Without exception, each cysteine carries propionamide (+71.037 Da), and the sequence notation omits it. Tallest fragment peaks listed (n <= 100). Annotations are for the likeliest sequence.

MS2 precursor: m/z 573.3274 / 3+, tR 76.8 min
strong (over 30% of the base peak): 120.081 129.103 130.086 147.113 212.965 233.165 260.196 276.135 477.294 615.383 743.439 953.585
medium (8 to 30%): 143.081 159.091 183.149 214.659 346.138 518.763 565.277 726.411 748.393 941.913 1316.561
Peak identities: 147.113 -> y1, 260.196 -> y2, 615.383 -> y5, 743.439 -> y6, 953.585 -> y8, 477.294 -> y8++, 143.081 -> b2, 565.277 -> b5, 129.103 -> y1-H2O, 130.086 -> y1-NH3, 726.411 -> y6-NH3, 276.135 -> FQ internal, 120.081 -> immonium F
Best match: AAFQFLSPLQQNLLK, probability 99%
Share of listed intensity explained: 67% | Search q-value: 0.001 | Taxon: Bos taurus | Measured neutral mass: 1716.960 Da | Order not shown by the fragments: F3-F5, L6-S7, P8-L9, Q11-L13

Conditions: Organism(s): Bos taurus. The sample: strain: German Holstein; material: kidney cortex and medulla; medium: total mixed ration, 15% crude protein. Digestion of the proteins employed trypsin. MS instrument: Q Exactive HF.